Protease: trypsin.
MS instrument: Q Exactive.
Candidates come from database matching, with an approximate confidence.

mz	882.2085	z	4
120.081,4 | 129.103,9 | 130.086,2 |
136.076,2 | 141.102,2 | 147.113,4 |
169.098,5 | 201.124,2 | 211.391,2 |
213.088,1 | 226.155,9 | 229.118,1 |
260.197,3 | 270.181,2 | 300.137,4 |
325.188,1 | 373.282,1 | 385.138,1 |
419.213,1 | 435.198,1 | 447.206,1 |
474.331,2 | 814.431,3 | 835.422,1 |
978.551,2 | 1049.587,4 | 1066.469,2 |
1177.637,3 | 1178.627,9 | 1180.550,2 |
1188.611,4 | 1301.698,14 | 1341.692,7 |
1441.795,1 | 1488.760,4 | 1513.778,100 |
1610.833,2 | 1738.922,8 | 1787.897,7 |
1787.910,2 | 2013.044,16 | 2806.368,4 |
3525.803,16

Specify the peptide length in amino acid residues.
It has 30 residues.

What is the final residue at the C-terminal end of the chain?
K, lysine.

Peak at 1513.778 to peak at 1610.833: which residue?
The separation is 97.055, consistent with proline (P) at residue mass 97.053.

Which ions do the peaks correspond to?
120.081: immonium F
129.103: y1-H2O
130.086: y1-NH3
136.076: immonium Y
141.102: internal PA-CO
147.113: y1
169.098: internal PA
201.124: internal VT
213.088: internal PD
226.155: internal PK
260.197: y2
300.137: internal PAM
373.282: y3
435.198: b3
447.206: internal PAMF
474.331: y4
978.551: y8
1049.587: y9
1178.627: y10
1188.611: b10
1301.698: b11
1341.692: y11
1488.760: y12
1513.778: b13
1610.833: b14
1738.922: b15
1787.897: y15
2013.044: y17
2806.368: b24
3525.803: p

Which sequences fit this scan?
YRDGRLENIAIPDPKPAMFYEAEEFVTLIK
Certainty: very high, 99%

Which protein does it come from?
scyllo-inositol 2-dehydrogenase (NADP(+)) IolU (iolU, O05265), residues 262 to 291.